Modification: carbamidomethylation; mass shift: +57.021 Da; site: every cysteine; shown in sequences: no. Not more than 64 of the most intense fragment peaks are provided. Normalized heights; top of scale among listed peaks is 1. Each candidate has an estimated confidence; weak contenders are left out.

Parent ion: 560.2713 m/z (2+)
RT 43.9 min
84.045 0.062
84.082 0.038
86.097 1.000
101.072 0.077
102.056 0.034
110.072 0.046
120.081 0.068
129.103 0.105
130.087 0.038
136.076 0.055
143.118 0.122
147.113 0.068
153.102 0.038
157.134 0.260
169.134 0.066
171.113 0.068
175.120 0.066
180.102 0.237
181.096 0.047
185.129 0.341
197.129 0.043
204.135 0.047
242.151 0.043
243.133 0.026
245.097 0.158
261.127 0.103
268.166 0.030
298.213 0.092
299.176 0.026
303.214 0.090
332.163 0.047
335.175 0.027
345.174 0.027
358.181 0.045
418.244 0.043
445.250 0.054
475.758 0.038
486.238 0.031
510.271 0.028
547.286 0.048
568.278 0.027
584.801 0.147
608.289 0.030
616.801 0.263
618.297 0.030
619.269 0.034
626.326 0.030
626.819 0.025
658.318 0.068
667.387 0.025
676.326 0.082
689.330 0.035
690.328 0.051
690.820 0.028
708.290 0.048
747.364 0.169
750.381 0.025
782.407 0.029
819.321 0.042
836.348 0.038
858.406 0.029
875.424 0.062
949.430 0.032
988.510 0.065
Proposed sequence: GLLQDEEMGK (0.99)
Elemental formula: C46H78N12O18S; Calculated monoisotopic mass: 1118.5278 Da; Mass error: +0.2 ppm; Intensity explained: 36%; Bond coverage: 6 of 9; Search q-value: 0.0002; From protein: Uncharacterized protein (Esi_0071_0036, D7G625); Organism: Ectocarpus siliculosus; Observed mass: 1118.528 Da; Residues whose order the peaks leave open: G1-L2, D5-E7
Ions assigned:
84.045,E-H2O immonium
84.082,K-NH3 immonium
86.097,L/I immonium
101.072,Q immonium
102.056,E immonium
129.103,y1-H2O
130.087,y1-NH3
143.118,a2
147.113,y1
153.102,b2-H2O
171.113,b2
204.135,y2
335.175,y3
708.290,y6
819.321,y7-NH3
836.348,y7
949.430,y8
Probably mixed in: IALM(+15.99)PM(+15.99)LQAEEDRK, 3+, precursor 559.62. Ions: b2 185.129, b3 298.213, y2 303.214, y3 418.244, b4 445.250, y4 547.286, y5 676.326, y6 747.364, y7 875.424, y8 988.510

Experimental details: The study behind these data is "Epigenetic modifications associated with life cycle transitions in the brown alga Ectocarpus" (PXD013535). The origin of the sample is Ectocarpus siliculosus. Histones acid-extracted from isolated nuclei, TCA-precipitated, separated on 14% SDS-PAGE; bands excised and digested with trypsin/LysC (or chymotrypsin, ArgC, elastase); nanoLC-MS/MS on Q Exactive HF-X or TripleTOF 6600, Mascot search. Recorded for this sample: strain: Ec32; material: histones from isolated nuclei; extract: acid-extracted histones, SDS-PAGE gel band, protease digest. Protease for the digest: trypsin. Instrument used: Q Exactive HF-X. Fragmentation used: HCD.